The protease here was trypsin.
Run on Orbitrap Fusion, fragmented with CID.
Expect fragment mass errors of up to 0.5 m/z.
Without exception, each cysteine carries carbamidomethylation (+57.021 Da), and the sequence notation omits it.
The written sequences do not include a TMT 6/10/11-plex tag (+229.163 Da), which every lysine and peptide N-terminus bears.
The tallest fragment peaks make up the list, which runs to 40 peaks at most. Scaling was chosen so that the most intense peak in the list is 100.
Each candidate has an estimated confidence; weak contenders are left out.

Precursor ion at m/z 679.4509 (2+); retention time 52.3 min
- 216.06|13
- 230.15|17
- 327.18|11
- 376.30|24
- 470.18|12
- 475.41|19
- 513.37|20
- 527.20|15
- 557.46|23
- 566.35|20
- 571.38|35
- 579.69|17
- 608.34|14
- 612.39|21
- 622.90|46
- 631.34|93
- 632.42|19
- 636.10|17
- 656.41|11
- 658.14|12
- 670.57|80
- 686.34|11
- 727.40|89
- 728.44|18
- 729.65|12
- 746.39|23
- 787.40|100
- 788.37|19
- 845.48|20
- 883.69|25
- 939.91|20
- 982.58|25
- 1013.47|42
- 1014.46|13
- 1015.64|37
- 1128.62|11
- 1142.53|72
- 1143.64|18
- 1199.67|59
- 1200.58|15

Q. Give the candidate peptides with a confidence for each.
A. IGLVDGVVK
Assignment confidence: high, 99%
Lower-ranked matches: -

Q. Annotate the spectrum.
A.
376.30 y1
475.41 y2
631.34 y4
746.39 y5
845.48 y6
1015.64 y8
513.37 b3
612.39 b4
727.40 b5
982.58 b8
670.57 precursor-18^2+
632.42 y4 iso1

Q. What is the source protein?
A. Fatty acid oxidation complex subunit alpha (fadB, Q8X8I2), residues 181 to 189.

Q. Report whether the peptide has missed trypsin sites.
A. Zero.

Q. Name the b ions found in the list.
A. b3, b4, b5 and b8.

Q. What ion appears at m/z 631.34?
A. You are looking at y4 at m/z 631.34, which corresponds to the last 4 residues (GVVK), charge 1+.